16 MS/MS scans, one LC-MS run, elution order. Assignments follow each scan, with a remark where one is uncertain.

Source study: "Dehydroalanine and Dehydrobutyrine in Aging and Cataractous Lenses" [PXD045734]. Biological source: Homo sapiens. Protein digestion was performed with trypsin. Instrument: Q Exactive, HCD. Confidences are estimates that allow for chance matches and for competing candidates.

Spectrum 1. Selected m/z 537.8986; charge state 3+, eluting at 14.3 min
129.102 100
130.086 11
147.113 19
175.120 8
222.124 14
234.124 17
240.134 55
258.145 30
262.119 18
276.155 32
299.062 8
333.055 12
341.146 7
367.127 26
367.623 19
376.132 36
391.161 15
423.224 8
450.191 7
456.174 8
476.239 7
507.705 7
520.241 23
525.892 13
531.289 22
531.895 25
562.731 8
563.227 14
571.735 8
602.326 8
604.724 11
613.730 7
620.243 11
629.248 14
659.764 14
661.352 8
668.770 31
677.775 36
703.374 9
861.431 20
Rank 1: EKPDQDAEGKAEEK plus a calcium ion in place of two protons (+37.947 Da), site not determined
Estimated confidence: probable, 90%
Peak identities: 129.10 -> y1-H2O; 240.13 -> b2-H2O; 677.78 -> y12²⁺; 376.13 -> b6²⁺; 276.16 -> y2; 668.77 -> b12²⁺; 258.15 -> b2; 367.13 -> b6-H2O²⁺; 531.90 -> p-H2O³⁺; 861.43 -> y8; 147.11 -> y1; 367.62 -> b6-NH3²⁺; 659.76 -> b12-H2O²⁺; 629.25 -> y11²⁺; 563.23 -> y10-NH3²⁺; 130.09 -> y1-NH3; 620.24 -> y11-H2O²⁺; 661.35 -> y6; 571.74 -> y10²⁺; 562.73 -> y10-H2O²⁺; 341.15 -> int(PDQ); 476.24 -> y4; 507.71 -> y9²⁺

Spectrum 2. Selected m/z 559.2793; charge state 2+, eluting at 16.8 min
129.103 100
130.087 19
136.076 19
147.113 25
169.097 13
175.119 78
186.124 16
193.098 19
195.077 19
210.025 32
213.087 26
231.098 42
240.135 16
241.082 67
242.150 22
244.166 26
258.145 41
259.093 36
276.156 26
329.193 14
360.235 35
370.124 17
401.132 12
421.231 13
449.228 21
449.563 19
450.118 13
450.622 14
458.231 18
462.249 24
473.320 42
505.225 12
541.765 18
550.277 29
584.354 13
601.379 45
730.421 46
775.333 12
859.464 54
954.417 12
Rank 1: EEEEQLK(+57.02)R
Estimated confidence: likely, 75%
Peak identities: 175.12 -> y1; 241.08 -> b2-H2O; 859.46 -> y6; 730.42 -> y5; 601.38 -> y4; 473.32 -> y3; 231.10 -> a2; 259.09 -> b2; 360.24 -> y2; 550.28 -> p-H2O²⁺; 242.15 -> int(QL); 370.12 -> b3-H2O; 421.23 -> y6-H2O²⁺; 584.35 -> y4-NH3

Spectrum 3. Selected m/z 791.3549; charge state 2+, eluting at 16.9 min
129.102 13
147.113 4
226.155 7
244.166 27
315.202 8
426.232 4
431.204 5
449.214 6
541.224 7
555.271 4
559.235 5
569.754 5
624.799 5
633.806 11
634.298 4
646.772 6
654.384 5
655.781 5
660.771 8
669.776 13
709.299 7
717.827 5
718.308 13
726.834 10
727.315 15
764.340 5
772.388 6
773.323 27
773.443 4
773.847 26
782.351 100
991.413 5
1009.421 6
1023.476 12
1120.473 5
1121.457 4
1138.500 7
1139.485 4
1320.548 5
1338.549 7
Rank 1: EGEKDAAAAKEEAPK and a calcium ion in place of two protons (+37.947 Da), position not fixed by the fragments
Estimated confidence: probable, 90%
Peak identities: 782.35 -> p-H2O²⁺; 244.17 -> y2; 669.78 -> b13²⁺; 718.31 -> b14²⁺; 129.10 -> y1-H2O; 1023.48 -> y10; 633.81 -> y12²⁺; 726.83 -> y14²⁺; 315.20 -> y3; 660.77 -> b13-H2O²⁺; 1338.55 -> b13; 1138.50 -> y11; 226.16 -> y2-H2O; 709.30 -> b14-H2O²⁺; 541.22 -> b5-H2O; 569.75 -> y11²⁺; 624.80 -> y12-H2O²⁺; 1120.47 -> b11-H2O; 1320.55 -> b13-H2O; 559.24 -> b5; 717.83 -> y14-H2O²⁺; 147.11 -> y1; 1121.46 -> b11-NH3; 426.23 -> y4-H2O

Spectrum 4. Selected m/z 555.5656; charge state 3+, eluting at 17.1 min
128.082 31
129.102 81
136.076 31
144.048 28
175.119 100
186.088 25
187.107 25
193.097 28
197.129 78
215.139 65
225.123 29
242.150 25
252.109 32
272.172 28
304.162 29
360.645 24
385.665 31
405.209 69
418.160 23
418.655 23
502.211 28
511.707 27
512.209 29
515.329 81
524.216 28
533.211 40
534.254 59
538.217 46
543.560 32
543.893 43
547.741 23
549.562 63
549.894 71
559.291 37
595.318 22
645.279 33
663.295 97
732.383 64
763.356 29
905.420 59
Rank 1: HNERQDDHGYISR + a calcium ion in place of two protons (+37.947 Da) (site open)
Estimated confidence: possible, 40%
Peak identities: 175.12 -> y1; 549.89 -> p-NH3³⁺; 732.38 -> y6; 549.56 -> p-H2O³⁺; 252.11 -> b2; 136.08 -> Imm-Y; 595.32 -> y5

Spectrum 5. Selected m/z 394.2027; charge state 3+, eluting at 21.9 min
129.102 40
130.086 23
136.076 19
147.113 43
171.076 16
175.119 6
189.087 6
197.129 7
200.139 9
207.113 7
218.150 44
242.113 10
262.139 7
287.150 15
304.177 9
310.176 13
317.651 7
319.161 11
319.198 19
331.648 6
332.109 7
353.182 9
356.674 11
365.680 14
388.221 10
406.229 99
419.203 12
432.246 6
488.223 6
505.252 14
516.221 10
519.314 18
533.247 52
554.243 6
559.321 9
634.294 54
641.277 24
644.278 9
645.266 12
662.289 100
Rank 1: FRDNQ(+0.98)ISTAK
Estimated confidence: confident, 98%
Peak identities: 662.29 -> b5; 406.23 -> y4; 634.29 -> a5; 533.25 -> b4; 218.15 -> y2; 147.11 -> y1; 129.10 -> y1-H2O; 130.09 -> y1-NH3; 319.20 -> y3; 519.31 -> y5; 171.08 -> int(ST-H2O); 287.15 -> b2-NH3; 505.25 -> a4; 419.20 -> b3; 645.27 -> b5-NH3; 516.22 -> b4-NH3; 388.22 -> y4-H2O; 644.28 -> b5-H2O; 304.18 -> b2; 200.14 -> y2-H2O; 189.09 -> int(ST); 331.65 -> b5²⁺

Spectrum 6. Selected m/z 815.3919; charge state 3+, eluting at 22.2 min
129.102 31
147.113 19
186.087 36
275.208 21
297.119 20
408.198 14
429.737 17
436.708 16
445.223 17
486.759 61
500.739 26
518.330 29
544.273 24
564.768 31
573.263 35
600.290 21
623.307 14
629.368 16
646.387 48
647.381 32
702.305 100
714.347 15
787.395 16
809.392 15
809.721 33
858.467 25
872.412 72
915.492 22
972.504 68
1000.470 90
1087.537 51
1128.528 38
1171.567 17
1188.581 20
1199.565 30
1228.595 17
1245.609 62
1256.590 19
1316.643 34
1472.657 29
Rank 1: SREAEELGQQAGTN(+0.98)GGPDQGSVKK
Estimated confidence: confident, 99%
Peak identities: 702.31 -> b6; 1000.47 -> b9; 872.41 -> b8; 972.50 -> y10; 1245.61 -> y13; 486.76 -> y10²⁺; 1087.54 -> y11; 646.39 -> y6; 1128.53 -> b10; 186.09 -> int(GQ); 573.26 -> b5; 1316.64 -> y14; 809.72 -> p-NH3³⁺; 129.10 -> y1-H2O; 564.77 -> b10²⁺; 1199.57 -> b11; 518.33 -> y5; 1472.66 -> b14; 500.74 -> b9²⁺; 858.47 -> y8; 544.27 -> y11²⁺; 915.49 -> y9; 275.21 -> y2; 600.29 -> b11²⁺; 1188.58 -> y12; 1256.59 -> b12; 147.11 -> y1; 1228.60 -> a12; 429.74 -> y8²⁺; 1171.57 -> y12-NH3; 436.71 -> b8²⁺; 629.37 -> y6-NH3; 809.39 -> p-H2O³⁺; 714.35 -> y15-NH3²⁺; 408.20 -> b7²⁺; 623.31 -> y13²⁺

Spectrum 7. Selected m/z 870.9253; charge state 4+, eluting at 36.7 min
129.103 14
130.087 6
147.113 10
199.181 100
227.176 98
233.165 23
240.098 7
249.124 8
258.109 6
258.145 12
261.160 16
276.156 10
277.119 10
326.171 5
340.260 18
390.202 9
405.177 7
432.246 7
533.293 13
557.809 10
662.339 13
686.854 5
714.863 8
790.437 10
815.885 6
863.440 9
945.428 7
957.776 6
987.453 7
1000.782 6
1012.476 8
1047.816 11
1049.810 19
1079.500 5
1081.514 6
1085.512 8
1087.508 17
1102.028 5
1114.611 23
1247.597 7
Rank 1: IIIFEQENFQGH(+15.99)SHELNGPC(+57.02)PNLKETGVEK
Estimated confidence: unlikely, 15%
Other possibilities: IIIFEQENFQGHSH(+15.99)ELNGPC(+57.02)PNLKETGVEK (unlikely, 15%); IIIFEQENFQGHSHELNGP(+15.99)C(+57.02)PNLKETGVEK (unlikely, 10%)
Peak identities for the leading candidate: 199.18 -> a2; 227.18 -> b2; 1114.61 -> y10; 233.17 -> int(IF-CO); 340.26 -> b3; 261.16 -> int(IF); 129.10 -> y1-H2O; 533.29 -> y5; 662.34 -> y6; 258.15 -> y2-H2O; 1047.82 -> y27³⁺; 790.44 -> y7; 277.12 -> int(FE); 557.81 -> y10²⁺; 276.16 -> y2; 147.11 -> y1; 390.20 -> int(IFE); 714.86 -> y13²⁺; 249.12 -> int(FE-CO); 1085.51 -> y28³⁺; 432.25 -> y4; 405.18 -> int(FEQ); 1247.60 -> y22²⁺; 240.10 -> int(EQ-H2O); 130.09 -> y1-NH3; 258.11 -> int(EQ); 1081.51 -> y19²⁺

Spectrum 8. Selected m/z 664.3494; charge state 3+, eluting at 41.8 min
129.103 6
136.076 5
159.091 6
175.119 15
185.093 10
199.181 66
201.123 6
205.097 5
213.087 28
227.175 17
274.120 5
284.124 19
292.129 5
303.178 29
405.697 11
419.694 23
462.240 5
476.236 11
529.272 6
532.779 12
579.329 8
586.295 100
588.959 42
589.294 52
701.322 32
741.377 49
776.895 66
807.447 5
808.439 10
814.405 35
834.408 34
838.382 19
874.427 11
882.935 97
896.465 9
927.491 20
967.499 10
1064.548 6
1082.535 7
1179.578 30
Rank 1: no peptide assigned

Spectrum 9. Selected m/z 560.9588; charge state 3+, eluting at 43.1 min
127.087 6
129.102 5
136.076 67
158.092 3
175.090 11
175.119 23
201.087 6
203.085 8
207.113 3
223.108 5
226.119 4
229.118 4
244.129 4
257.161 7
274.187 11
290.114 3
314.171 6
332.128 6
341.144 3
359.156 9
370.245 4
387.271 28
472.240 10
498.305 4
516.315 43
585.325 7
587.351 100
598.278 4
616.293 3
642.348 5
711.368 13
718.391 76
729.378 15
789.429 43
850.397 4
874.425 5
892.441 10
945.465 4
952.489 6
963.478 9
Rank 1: N(+0.98)KDLIGSYAMAELVR
Estimated confidence: confident, 99%
Peak identities: 587.35 -> y5; 718.39 -> y6; 136.08 -> Imm-Y; 516.32 -> y4; 789.43 -> y7; 387.27 -> y3; 175.12 -> y1; 729.38 -> b7; 711.37 -> b7-H2O; 175.09 -> int(AM-CO); 274.19 -> y2; 892.44 -> b8; 472.24 -> b4; 963.48 -> b9; 359.16 -> b3; 203.09 -> int(AM); 257.16 -> y2-NH3; 585.33 -> b5; 952.49 -> y8; 201.09 -> int(AE); 314.17 -> int(AEL); 332.13 -> int(MAE); 874.43 -> b8-H2O; 642.35 -> b6; 498.31 -> y4-H2O; 370.25 -> y3-NH3; 945.47 -> b9-H2O; 244.13 -> b2; 226.12 -> b2-H2O; 229.12 -> int(DL); 341.14 -> b3-H2O; 158.09 -> y1-NH3

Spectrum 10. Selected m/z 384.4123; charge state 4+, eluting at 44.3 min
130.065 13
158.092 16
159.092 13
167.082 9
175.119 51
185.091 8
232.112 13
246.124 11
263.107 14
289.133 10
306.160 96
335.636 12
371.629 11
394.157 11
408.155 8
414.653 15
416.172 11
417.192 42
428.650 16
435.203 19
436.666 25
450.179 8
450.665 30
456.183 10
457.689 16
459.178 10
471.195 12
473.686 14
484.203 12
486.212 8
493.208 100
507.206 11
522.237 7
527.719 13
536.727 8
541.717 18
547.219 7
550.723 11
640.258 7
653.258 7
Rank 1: APSWFDTGLSEMR with a calcium ion in place of two protons (+37.947 Da); the site is not settled
Estimated confidence: probable, 90%
Peak identities: 306.16 -> y2; 175.12 -> y1; 417.19 -> y3-H2O; 435.20 -> y3; 158.09 -> y1-NH3; 473.69 -> y8²⁺; 159.09 -> Imm-W; 289.13 -> y2-NH3; 522.24 -> y4; 547.22 -> y9²⁺; 640.26 -> y10²⁺

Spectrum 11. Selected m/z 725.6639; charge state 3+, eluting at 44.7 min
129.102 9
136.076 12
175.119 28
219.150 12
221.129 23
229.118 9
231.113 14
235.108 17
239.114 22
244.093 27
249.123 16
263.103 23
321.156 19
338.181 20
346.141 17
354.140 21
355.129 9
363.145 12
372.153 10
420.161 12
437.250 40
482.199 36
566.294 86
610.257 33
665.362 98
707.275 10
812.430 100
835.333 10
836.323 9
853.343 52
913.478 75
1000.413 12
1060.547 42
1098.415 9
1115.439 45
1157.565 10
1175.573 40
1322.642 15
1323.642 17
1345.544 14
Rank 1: HTN(+0.98)QQDQFDFTFVEVYR
Estimated confidence: probable, 95%
Other possibilities: HTNQ(+0.98)QDQFDFTFVEVYR (unlikely, 5%)
Peak identities for the leading candidate: 812.43 -> y6; 665.36 -> y5; 566.29 -> y4; 913.48 -> y7; 853.34 -> b7; 1115.44 -> b9; 1060.55 -> y8; 437.25 -> y3; 1175.57 -> y9; 482.20 -> b4; 610.26 -> b5; 175.12 -> y1; 244.09 -> int(N(+0.98)Q); 221.13 -> int(FT-CO); 263.10 -> int(FD); 239.11 -> b2; 354.14 -> b3; 338.18 -> y2; 321.16 -> y2-NH3; 235.11 -> int(FD-CO); 1323.64 -> y10 isotope; 249.12 -> int(FT); 1322.64 -> y10; 1345.54 -> b11-H2O; 231.11 -> int(FT-H2O); 363.15 -> b6²⁺; 1000.41 -> b8; 136.08 -> Imm-Y; 707.28 -> b6-H2O; 372.15 -> int(N(+0.98)QQ); 1157.57 -> y9-H2O; 835.33 -> b7-H2O; 836.32 -> b7-NH3; 1098.42 -> b9-NH3; 229.12 -> int(VE)

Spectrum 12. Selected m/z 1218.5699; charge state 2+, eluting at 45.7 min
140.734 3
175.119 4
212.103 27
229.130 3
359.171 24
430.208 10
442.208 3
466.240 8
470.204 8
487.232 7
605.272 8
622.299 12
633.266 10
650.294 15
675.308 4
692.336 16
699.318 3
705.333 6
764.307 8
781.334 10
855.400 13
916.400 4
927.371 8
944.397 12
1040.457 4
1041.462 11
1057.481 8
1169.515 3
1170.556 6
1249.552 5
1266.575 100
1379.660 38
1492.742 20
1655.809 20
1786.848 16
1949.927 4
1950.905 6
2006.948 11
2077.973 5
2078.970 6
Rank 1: PNFAGYMYILPQGEYPEYQR
Estimated confidence: confident, 98%
Peak identities: 1266.58 -> y10; 1379.66 -> y11; 212.10 -> b2; 359.17 -> b3; 1655.81 -> y13; 1492.74 -> y12; 692.34 -> y5; 1786.85 -> y14; 650.29 -> b6; 855.40 -> y6; 622.30 -> a6; 944.40 -> b8; 2006.95 -> y16; 1041.46 -> y8; 430.21 -> b4; 781.33 -> b7; 633.27 -> b6-NH3; 1057.48 -> b9; 764.31 -> b7-NH3; 466.24 -> y3; 470.20 -> b5-NH3; 927.37 -> b8-NH3; 487.23 -> b5; 2078.97 -> y17 isotope; 1170.56 -> b10; 1249.55 -> y10-NH3; 2077.97 -> y17; 1949.93 -> y15; 1040.46 -> b9-NH3; 916.40 -> a8; 175.12 -> y1; 675.31 -> y5-NH3; 1169.52 -> y9

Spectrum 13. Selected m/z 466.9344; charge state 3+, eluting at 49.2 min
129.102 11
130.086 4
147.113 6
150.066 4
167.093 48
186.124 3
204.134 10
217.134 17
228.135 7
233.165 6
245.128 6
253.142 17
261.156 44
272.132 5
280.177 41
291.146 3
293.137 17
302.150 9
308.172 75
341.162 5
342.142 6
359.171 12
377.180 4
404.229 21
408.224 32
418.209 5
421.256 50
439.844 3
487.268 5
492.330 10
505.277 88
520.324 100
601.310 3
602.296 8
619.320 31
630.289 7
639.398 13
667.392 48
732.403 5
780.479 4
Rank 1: (+57.02)-HLLVFINPFGGK
Estimated confidence: likely, 65%
Other possibilities: H(+57.02)LLVFINPFGGK (unlikely, 5%)
Peak identities for the leading candidate: 520.32 -> b4; 505.28 -> y5; 308.17 -> b2; 421.26 -> b3; 667.39 -> b5; 167.09 -> a1; 261.16 -> y3; 280.18 -> a2; 408.22 -> y4; 619.32 -> y6; 253.14 -> y5²⁺; 217.13 -> int(PF-CO); 639.40 -> a5; 359.17 -> int(NPF); 129.10 -> y1-H2O; 204.13 -> y2; 492.33 -> a4; 302.15 -> int(PFG); 602.30 -> y6-NH3; 228.14 -> int(IN); 245.13 -> int(PF); 147.11 -> y1; 732.40 -> y7; 130.09 -> y1-NH3; 780.48 -> b6; 186.12 -> y2-H2O

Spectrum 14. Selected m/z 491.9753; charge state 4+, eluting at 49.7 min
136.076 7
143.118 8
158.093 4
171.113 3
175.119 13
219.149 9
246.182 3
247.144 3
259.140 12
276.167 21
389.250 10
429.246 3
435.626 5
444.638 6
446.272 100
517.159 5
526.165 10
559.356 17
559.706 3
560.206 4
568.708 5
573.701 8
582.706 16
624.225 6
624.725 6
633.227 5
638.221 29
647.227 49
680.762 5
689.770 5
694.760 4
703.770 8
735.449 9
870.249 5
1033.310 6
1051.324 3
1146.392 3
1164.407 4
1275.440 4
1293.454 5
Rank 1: EFEGEEEYLEILGITR with a calcium ion in place of two protons (+37.947 Da); the site is not settled
Estimated confidence: probable, 90%
Peak identities: 446.27 -> y4; 276.17 -> y2; 559.36 -> y5; 175.12 -> y1; 259.14 -> y2-NH3; 389.25 -> y3; 143.12 -> int(LG-CO); 136.08 -> Imm-Y; 1033.31 -> b8-H2O; 870.25 -> b7-H2O; 1293.45 -> b10; 1275.44 -> b10-H2O; 158.09 -> y1-NH3; 1164.41 -> b9; 1051.32 -> b8; 171.11 -> int(LG); 429.25 -> y4-NH3; 1146.39 -> b9-H2O

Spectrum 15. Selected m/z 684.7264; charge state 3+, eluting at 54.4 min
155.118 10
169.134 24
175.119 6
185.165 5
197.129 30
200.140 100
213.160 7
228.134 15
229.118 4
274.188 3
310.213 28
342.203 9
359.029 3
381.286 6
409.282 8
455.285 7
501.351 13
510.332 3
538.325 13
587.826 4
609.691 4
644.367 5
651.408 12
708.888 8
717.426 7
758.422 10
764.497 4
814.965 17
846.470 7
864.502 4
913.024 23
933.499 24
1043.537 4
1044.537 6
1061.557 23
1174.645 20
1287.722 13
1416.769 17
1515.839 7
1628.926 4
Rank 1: (+57.02)-GLPVLVELLQSETDKVVR
Estimated confidence: possible, 55%
Peak identities: 200.14 -> a2; 197.13 -> int(PV); 310.21 -> int(LPV); 169.13 -> int(PV-CO); 933.50 -> y8; 1061.56 -> y9; 913.02 -> y16²⁺; 1174.65 -> y10; 1416.77 -> y12; 814.97 -> y14²⁺; 228.13 -> b2; 501.35 -> y4; 1287.72 -> y11; 538.33 -> int(PVLVE); 651.41 -> int(PVLVEL); 758.42 -> y13²⁺; 342.20 -> int(LVE); 409.28 -> int(PVLV); 708.89 -> y12²⁺; 1515.84 -> y13; 455.29 -> int(LVEL); 717.43 -> y6; 213.16 -> int(VL); 846.47 -> y7; 1044.54 -> y9-NH3; 175.12 -> y1; 644.37 -> y11²⁺; 185.17 -> int(VL-CO); 229.12 -> int(VE); 1628.93 -> y14; 864.50 -> y15²⁺; 587.83 -> y10²⁺; 274.19 -> y2

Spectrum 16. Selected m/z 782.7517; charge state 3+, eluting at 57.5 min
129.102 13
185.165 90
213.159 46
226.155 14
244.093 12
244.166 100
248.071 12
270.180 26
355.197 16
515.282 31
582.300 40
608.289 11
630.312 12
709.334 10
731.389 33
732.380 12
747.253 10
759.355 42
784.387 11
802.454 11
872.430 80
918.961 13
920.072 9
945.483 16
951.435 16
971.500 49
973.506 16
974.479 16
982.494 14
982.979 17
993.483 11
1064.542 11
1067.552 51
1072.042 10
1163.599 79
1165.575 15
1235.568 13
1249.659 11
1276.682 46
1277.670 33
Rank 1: VLGLQDTITAELVVIEDAAEPK with a sodium ion in place of a proton (+21.982 Da) (unlocalised)
Estimated confidence: probable, 90%
Peak identities: 244.17 -> y2; 185.17 -> a2; 872.43 -> y8; 1163.60 -> b11; 1067.55 -> y20²⁺; 971.50 -> y9; 213.16 -> b2; 1276.68 -> b12; 759.36 -> y7; 515.28 -> y5; 270.18 -> b3; 355.20 -> y3-H2O; 973.51 -> y18-H2O²⁺; 982.49 -> y18²⁺; 226.16 -> y2-H2O; 129.10 -> y1-H2O; 630.31 -> y6